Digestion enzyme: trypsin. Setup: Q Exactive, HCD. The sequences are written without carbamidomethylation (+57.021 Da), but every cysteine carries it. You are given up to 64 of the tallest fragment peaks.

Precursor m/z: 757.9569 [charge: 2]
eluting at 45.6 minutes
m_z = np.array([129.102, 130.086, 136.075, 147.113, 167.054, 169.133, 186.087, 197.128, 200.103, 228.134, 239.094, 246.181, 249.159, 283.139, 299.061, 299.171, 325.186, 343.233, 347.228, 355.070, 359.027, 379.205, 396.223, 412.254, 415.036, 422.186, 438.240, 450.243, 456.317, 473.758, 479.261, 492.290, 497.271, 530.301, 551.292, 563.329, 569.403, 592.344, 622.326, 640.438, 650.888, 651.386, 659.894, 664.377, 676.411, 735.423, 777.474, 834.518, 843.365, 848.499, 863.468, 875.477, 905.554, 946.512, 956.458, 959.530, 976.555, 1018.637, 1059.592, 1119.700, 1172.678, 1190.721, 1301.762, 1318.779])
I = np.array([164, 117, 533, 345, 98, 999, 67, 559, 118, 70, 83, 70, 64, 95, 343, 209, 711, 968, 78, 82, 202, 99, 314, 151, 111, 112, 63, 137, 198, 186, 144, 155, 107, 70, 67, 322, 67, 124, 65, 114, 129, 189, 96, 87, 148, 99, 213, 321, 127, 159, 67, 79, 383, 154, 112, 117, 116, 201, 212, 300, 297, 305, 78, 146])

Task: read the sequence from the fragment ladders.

The precursor at m/z 757.9569, charge 2+, has a neutral mass of 1513.899 Da.

With water plus a proton (19.018) as the starting point, the y ladder from the C-terminus reads:
y1 147.113: +128.095 = K
y2 246.181: +99.068 = V
y3 343.233: +97.052 = P
y4 456.317: +113.084 = L/I
y5 569.403: +113.086 = L/I
y6 640.438: +71.035 = A
y8 834.518: +194.080 = a gap that fits G + H (order open)
y9 905.554: +71.036 = A
y10 1018.637: +113.083 = L/I
y12 1190.721: +172.084 = a gap that fits A + T (order open)
y13 1318.779: +128.058 = Q
Gap from the last y ion to MH+: 196.13 = a gap that fits P + V (order open)

The b series goes from the N-terminus, and its starting value is a proton (1.007):
b2 197.128: +196.121 = a gap that fits P + V (order open)
b3 325.186: +128.058 = Q
b4 396.223: +71.037 = A
b5 497.271: +101.048 = T
b ion 875.477: +378.206 = a stretch of undetermined residues
b ion 946.512: +71.035 = A
b ion 1059.592: +113.080 = L/I
b ion 1172.678: +113.086 = L/I
Between the last b ion and the whole peptide (MH+ - H2O): 324.22 = a stretch of undetermined residues

These singly charged ions give only part of the sequence: <196.121>QATLA<194.080>ALLPVK. Read L as L or I.

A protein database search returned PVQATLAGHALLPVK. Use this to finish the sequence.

196.121 = PV (calculated 196.121)
194.080 = GH (calculated 194.080)
Total: 1513.898 Da calculated, 1513.899 Da from the precursor.

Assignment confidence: 99%
Explained peaks: 129.102 is y1-H2O+ | 130.086 is y1-NH3+ | 147.113 is y1+ | 169.133 is a2+ | 197.128 is b2+ | 200.103 is int(QA) | 228.134 is int(VQ) | 246.181 is y2+ | 299.171 is int(VQA) | 325.186 is b3+ | 343.233 is y3+ | 379.205 is int(LAGH) | 396.223 is b4+ | 438.240 is b9++ | 456.317 is y4+ | 473.758 is b10++ | 479.261 is b5-H2O+ | 497.271 is b5+ | 530.301 is b11++ | 569.403 is y5+ | 592.344 is b6-H2O+ | 640.438 is y6+ | 650.888 is y13-H2O++ | 651.386 is y13-NH3++ | 659.894 is y13++ | 834.518 is y8+ | 875.477 is b9+ | 905.554 is y9+ | 946.512 is b10+ | 1018.637 is y10+ | 1059.592 is b11+ | 1172.678 is b12+ | 1190.721 is y12+ | 1301.762 is y13-NH3+ | 1318.779 is y13+